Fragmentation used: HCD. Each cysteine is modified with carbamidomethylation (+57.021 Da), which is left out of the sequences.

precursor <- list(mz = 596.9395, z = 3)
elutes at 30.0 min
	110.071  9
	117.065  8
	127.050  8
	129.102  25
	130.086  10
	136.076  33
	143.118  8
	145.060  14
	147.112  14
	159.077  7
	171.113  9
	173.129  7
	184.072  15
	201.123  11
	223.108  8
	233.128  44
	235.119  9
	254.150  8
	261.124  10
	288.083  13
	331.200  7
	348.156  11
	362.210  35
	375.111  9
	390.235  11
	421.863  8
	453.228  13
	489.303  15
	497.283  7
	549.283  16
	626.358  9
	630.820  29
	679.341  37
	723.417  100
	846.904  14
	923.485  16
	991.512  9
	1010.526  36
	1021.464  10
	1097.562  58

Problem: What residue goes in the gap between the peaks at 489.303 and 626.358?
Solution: A difference of 137.055 is observed; it matches histidine (H), residue mass 137.059.

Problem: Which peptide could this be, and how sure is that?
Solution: GSGDDPYSSAEPHVSGVK 99%

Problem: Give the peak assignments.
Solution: 147.112 -> y1 +K | 390.235 -> y4 +SGV | 489.303 -> y5 +V | 626.358 -> y6 +H | 723.417 -> y7 +P | 362.210 -> y7 2+ | 923.485 -> y9 +AE | 1010.526 -> y10 +S | 1097.562 -> y11 +S | 549.283 -> y11 2+ | 630.820 -> y12 2+ +Y | 679.341 -> y13 2+ +P | 145.060 -> b2 +GS | 129.102 -> y1-H2O | 130.086 -> y1-NH3 | 127.050 -> b2-H2O | 184.072 -> b3-H2O | 117.065 -> a2 | 159.077 -> internal-SA | 233.128 -> internal-PY-CO | 235.119 -> internal-PH | 261.124 -> internal-PY | 288.083 -> internal-GDD | 348.156 -> internal-PYS | 110.071 -> imm(H) | 136.076 -> imm(Y)

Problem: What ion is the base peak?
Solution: At m/z 723.417: y7, corresponding to the last 7 residues (PHVSGVK), charge 1+.

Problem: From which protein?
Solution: Transcription intermediary factor 1-beta (TRIM28, Q13263), residues 452 to 469.

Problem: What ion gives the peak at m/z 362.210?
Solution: What appears at m/z 362.210 is y7 2+, namely the last 7 residues (PHVSGVK), charge 2+.